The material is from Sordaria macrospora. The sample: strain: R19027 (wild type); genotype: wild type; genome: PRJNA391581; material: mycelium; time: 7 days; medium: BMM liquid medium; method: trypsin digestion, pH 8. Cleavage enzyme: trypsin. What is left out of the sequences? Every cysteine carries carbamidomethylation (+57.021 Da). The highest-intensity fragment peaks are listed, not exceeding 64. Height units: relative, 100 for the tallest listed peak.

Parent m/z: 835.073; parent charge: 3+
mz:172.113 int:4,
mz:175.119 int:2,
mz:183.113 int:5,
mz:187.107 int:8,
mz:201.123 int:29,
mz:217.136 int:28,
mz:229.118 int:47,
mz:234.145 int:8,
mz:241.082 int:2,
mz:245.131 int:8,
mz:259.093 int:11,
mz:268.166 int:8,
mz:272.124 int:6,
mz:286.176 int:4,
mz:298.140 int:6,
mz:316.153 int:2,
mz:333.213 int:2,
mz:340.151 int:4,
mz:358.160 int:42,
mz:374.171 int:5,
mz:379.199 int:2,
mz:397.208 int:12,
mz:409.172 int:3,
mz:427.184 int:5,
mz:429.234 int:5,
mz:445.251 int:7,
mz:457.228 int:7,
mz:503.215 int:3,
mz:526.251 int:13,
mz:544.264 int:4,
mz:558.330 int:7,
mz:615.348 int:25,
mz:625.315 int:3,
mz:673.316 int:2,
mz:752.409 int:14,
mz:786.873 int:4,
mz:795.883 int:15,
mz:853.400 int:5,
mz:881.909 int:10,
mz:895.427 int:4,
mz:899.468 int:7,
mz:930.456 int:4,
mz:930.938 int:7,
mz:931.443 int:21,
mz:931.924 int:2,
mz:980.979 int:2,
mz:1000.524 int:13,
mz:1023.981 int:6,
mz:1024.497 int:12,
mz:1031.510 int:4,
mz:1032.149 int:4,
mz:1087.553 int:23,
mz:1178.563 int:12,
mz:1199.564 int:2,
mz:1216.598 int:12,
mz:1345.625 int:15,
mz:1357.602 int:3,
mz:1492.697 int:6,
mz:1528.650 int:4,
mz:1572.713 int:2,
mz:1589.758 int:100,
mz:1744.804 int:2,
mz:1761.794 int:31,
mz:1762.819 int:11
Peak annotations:
- 234.145: y2 +SK
- 333.213: y3 +V
- 558.330: y5 +PQ
- 615.348: y6 +G
- 752.409: y7 +H
- 899.468: y8 +F
- 1000.524: y9 +T
- 1087.553: y10 +S
- 1216.598: y11 +E
- 1345.625: y12 +E
- 673.316: y12++
- 1492.697: y13 +F
- 1589.758: y14 +P
- 1761.794: y16 +GD
- 930.938: y17++ +V
- 1023.981: y19++ +SV
- 229.118: b2 +VQ(deam)
- 358.160: b3 +E
- 457.228: b4 +V
- 544.264: b5 +S
- 1199.564: y11-NH3
- 1572.713: y14-NH3
- 786.873: y14-NH3++
- 1744.804: y16-NH3
- 340.151: b3-H2O
- 526.251: b5-H2O
- 625.315: b6-H2O
- 201.123: a2
- 429.234: a4
- 187.107: int(VS)
- 241.082: int(Q(deam)E-H2O)
- 245.131: int(PF)
- 259.093: int(Q(deam)E)
- 268.166: int(VSV-H2O)
- 272.124: int(VGD)
- 286.176: int(VSV)
- 298.140: int(EVS-H2O)
- 316.153: int(EVS)
- 374.171: int(PFE)
- 503.215: int(PFEE)
Interpretation: VQ(deam)EVSVVGDPFEESTFHGPQVSK, 98%
PTMs: deamidation on Q2
Molecular formula: C111H167N27O39
Monoisotopic mass: 2502.1914 Da
Matched intensity: 74%
Cleavages seen: 18 of 22
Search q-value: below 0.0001
Observed mass: 2502.197 Da
Order not fixed by the main ion series: V1-Q2, G8-D9, P19-Q20, S22-K23